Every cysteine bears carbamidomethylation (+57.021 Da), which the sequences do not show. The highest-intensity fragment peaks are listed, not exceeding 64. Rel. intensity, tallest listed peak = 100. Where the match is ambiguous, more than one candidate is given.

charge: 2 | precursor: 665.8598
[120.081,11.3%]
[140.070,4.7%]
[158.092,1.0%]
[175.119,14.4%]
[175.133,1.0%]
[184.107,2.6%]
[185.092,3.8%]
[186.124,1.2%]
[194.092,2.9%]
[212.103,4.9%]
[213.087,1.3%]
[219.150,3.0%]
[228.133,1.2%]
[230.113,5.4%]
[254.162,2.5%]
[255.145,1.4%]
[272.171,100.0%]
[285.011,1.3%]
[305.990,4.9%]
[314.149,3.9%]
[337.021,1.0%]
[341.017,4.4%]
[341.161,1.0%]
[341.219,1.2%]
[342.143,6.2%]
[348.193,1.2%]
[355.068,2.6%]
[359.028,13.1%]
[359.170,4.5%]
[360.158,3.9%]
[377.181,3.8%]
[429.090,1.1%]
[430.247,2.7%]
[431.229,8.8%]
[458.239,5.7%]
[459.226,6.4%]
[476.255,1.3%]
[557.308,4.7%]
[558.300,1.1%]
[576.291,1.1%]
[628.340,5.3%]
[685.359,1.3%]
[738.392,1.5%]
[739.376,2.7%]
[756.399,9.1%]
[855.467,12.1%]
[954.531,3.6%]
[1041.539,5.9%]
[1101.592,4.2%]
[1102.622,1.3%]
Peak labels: 120.08 is immonium F | 158.09 is y1-NH3 | 175.12 is y1 | 212.10 is b2-H2O | 213.09 is b2-NH3 | 228.13 is int(VQ) | 230.11 is b2 | 254.16 is y2-H2O | 255.15 is y2-NH3 | 272.17 is y2 | 341.22 is int(VQL) | 348.19 is int(TFV) | 359.17 is b3-H2O | 360.16 is b3-NH3 | 377.18 is b3 | 458.24 is b4-H2O | 459.23 is b4-NH3 | 476.26 is b4 | 557.31 is b5-H2O | 628.34 is y5 | 738.39 is y6-H2O | 739.38 is y6-NH3 | 756.40 is y6 | 855.47 is y7 | 954.53 is y8 | 1041.54 is b9-H2O
Leading candidate: QTFVVQLQDPR - confident
PTMs: none; Monoisotopic mass: 1329.7041 Da; Backbone bonds with an ion: 7 of 10; Protein: Cytokine receptor common subunit gamma (IL2RG, P31785); Organism: Homo sapiens; Observed mass: 1329.705 Da

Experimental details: The biological source of the sample is Homo sapiens. Acquired with HCD fragmentation.